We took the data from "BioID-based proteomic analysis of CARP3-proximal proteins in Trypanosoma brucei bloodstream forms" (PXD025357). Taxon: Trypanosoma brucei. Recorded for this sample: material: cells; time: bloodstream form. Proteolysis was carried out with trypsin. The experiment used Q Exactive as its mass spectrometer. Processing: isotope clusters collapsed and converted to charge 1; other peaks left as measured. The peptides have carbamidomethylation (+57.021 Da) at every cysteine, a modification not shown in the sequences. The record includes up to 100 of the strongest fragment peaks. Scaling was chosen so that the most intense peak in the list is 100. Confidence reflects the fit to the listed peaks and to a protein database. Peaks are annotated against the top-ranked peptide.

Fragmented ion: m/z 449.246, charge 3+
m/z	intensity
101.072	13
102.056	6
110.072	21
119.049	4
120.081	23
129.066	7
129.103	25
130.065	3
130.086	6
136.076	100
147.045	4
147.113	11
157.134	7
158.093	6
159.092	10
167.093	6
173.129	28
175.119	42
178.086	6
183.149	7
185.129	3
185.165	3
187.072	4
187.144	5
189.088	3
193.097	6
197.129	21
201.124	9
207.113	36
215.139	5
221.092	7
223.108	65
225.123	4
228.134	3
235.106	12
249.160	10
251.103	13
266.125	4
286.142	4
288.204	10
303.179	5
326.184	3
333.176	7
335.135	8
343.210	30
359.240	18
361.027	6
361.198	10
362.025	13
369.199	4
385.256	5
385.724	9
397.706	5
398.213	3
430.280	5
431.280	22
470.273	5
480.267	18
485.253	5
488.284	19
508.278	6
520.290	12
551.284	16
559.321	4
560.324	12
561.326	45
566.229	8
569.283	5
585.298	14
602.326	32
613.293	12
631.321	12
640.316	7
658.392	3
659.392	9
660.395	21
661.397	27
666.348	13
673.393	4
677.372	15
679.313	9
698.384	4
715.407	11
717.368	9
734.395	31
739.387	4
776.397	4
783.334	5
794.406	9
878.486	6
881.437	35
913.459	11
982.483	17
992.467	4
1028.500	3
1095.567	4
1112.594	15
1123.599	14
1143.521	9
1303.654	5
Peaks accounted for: 175.119 -> y1, 288.204 -> y2, 359.240 -> y3, 488.284 -> y4, 602.326 -> y5, 715.407 -> y6, 158.093 -> b2^2+, 631.321 -> b5, 470.273 -> y4-H2O, 585.298 -> y5-NH3, 698.384 -> y6-NH3, 193.097 -> b3-NH3^2+, 485.253 -> b4-H2O, 101.072 -> Q immonium, 102.056 -> E immonium, 159.092 -> W immonium
Peptide matches:
#1 KWSTQLNEAIR (0.99)
Molecular formula: C59H96N18O18 | Theoretical neutral mass: 1344.7150 Da | Bond coverage: 7 of 10 | Source protein: Coatomer subunit gamma (Tb11.01.3740, Q382Z1) | Protein positions: 177-187 | Organism: Trypanosoma brucei | Observed mass: 1344.716 Da | Order taken from the database: K1-W2, S3-Q5